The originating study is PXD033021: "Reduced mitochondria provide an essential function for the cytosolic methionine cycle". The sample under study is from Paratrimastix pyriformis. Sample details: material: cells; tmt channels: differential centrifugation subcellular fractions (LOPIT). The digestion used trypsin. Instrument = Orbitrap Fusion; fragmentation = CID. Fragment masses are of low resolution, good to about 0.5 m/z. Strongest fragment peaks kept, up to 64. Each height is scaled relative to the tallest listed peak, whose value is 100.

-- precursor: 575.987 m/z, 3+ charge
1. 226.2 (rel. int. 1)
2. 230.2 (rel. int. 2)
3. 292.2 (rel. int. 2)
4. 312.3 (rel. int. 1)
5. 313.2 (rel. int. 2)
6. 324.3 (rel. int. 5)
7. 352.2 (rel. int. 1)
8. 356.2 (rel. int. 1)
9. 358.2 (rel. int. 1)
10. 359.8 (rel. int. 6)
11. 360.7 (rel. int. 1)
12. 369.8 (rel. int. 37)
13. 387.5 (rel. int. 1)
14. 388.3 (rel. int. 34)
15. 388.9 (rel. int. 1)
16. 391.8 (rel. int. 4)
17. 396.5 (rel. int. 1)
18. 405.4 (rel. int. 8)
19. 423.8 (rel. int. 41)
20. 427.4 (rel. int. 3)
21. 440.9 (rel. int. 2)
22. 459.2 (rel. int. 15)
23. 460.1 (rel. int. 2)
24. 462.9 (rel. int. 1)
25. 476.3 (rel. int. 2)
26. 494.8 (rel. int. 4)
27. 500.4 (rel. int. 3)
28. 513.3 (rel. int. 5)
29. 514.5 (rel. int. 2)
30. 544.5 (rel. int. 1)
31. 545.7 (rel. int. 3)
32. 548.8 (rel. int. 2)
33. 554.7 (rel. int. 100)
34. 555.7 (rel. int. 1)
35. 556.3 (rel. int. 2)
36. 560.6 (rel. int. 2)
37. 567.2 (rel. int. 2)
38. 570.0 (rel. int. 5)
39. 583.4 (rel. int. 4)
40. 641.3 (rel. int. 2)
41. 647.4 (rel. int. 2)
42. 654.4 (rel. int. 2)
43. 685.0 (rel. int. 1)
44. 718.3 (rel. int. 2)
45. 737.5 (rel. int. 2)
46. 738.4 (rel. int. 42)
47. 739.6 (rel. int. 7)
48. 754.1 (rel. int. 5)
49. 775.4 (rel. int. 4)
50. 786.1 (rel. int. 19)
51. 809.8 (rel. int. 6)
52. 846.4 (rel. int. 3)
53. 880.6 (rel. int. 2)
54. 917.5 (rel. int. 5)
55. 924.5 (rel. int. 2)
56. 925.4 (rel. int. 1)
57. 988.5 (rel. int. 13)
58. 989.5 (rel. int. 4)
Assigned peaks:
513.3 → y2 +K(tmt)H
738.4 → y4 +PQ
369.8 → y4^2+
405.4 → y5^2+ +A
880.6 → y6 +A
440.9 → y6^2+
500.4 → b3 +(tmt)-QAA
647.4 → b4 +M(ox)
775.4 → b6 +AG
388.3 → b6^2+
846.4 → b7 +A
423.8 → b7^2+
917.5 → b8 +A
459.2 → b8^2+
988.5 → b9 +A
494.8 → b9^2+
786.1 → b12^2+ +PQK(tmt)
514.5 → y2 M+1
739.6 → y4 M+1
989.5 → b9 M+1
Candidate sequences:
- (tmt)-QAAM(ox)AGAAAPQK(tmt)H - high
Formula: C68[13C]8H126N20[15N]2O21S; Theoretical neutral mass: 1724.9398 Da; Protein: Glutamine synthetase (PAPYR_6825, A0ABQ8UJ02); Location: 423-435; Order taken from the database: Q1-A3, A5-G6, P10-Q11